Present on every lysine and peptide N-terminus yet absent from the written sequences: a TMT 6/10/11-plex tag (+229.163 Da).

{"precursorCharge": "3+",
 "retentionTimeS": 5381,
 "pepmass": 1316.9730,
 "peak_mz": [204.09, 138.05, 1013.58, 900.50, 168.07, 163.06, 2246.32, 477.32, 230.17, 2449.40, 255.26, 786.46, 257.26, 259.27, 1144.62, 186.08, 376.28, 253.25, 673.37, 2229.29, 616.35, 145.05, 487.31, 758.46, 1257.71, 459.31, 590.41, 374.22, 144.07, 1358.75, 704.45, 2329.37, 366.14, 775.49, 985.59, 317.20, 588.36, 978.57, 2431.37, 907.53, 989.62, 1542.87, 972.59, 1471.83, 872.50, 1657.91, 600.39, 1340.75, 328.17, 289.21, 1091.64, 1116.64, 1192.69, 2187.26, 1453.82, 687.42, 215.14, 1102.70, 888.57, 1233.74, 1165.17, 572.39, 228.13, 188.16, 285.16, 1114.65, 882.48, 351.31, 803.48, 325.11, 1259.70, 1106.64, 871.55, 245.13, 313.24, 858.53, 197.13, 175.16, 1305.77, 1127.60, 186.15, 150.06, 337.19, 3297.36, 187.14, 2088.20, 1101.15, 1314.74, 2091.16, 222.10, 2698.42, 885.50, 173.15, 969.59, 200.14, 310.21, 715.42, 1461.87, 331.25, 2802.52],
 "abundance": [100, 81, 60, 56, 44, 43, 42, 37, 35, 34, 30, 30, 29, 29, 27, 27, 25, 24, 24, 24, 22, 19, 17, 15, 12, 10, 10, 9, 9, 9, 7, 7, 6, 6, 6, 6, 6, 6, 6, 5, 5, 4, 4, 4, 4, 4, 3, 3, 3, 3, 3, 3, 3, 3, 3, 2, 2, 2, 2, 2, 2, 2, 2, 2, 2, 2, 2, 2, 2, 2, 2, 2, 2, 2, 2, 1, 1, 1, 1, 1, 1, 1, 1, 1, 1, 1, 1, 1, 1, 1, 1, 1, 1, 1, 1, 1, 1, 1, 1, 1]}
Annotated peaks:
138.05	HexNAc fragment
144.07	HexNAc fragment
168.07	HexNAc-2H2O
186.08	HexNAc-H2O
187.14	internal LT-CO
197.13	internal LT-H2O
200.14	internal LN-CO
204.09	HexNAc
215.14	internal LT
228.13	internal LN
230.17	tag ion
245.13	internal LM
285.16	internal GLN
289.21	a1
317.20	b1
366.14	HexHexNAc
374.22	b2
376.28	y1
459.31	a3
477.32	y2
487.31	b3
572.39	y3-H2O
588.36	a4
590.41	y3
616.35	b4
673.37	b5
687.42	y4-NH3
704.45	y4
758.46	y5-NH3
775.49	y5
786.46	b6
871.55	y6-NH3
872.50	a7
882.48	b7-H2O
888.57	y6
900.50	b7
972.59	y7-NH3
985.59	a8
989.62	y7
1013.58	b8
1102.70	y8
1127.60	b9-NH3
1144.62	b9
1233.74	y9
1257.71	b10
1340.75	b11-H2O
1358.75	b11
1453.82	b12-H2O
1471.83	b12
1542.87	b13
2246.32	Y0
2449.40	Y1
Top hit: SGLEGLNLMLTLAN(HexNAc2Hex8)ITK
Probability correct: 0.90
Calculated mass: 3947.8935 Da
Mass error: +0.9 ppm
Explained intensity: 74%
Bond coverage: 16 of 16
Source protein: p54 protein (p54, O49927)
Protein positions: 317-333
Neutral mass: 3947.897 Da
Order not shown by the fragments: none

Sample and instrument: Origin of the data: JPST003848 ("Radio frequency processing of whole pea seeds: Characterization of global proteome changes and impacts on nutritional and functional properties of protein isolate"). Sampled organism(s): Lathyrus oleraceus subsp. oleraceus. Recorded for this sample: material: seed protein isolate. enzyme=trypsin. Acquisition was done on Q Exactive.